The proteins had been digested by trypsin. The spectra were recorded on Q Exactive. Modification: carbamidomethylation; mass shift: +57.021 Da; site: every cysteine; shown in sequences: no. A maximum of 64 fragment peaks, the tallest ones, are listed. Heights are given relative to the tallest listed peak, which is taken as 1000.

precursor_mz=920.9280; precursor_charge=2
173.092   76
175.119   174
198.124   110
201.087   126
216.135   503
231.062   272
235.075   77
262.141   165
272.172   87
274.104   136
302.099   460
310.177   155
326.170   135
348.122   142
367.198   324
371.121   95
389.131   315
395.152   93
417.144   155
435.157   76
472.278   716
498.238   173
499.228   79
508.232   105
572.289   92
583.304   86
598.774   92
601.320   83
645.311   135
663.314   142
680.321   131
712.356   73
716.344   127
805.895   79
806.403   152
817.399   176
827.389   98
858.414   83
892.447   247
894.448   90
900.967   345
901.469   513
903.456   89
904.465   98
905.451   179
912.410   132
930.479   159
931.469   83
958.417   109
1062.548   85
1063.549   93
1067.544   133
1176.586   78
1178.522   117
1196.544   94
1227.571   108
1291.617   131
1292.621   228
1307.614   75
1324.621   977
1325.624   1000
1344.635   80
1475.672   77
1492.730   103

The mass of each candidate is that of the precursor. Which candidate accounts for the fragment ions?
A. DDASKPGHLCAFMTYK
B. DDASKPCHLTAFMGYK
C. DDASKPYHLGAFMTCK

DDASKPCHLTAFMGYK, option B.

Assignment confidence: 0.99
Interpreted peaks:
231.062 b2
274.104 a3
302.099 b3
310.177 y2
367.198 y3
371.121 b4-H2O
389.131 b4
395.152 PCH internal
498.238 y4
508.232 PCHL internal
598.774 b11^2
645.311 y5
680.321 PCHLTA internal
716.344 y6
805.895 y14^2
806.403 y14^2 iso1
817.399 y7
912.410 precursor-NH3^2
930.479 y8
1067.544 y9
1178.522 b11-H2O
1196.544 b11
1227.571 y10
1324.621 y11
1325.624 y11 iso1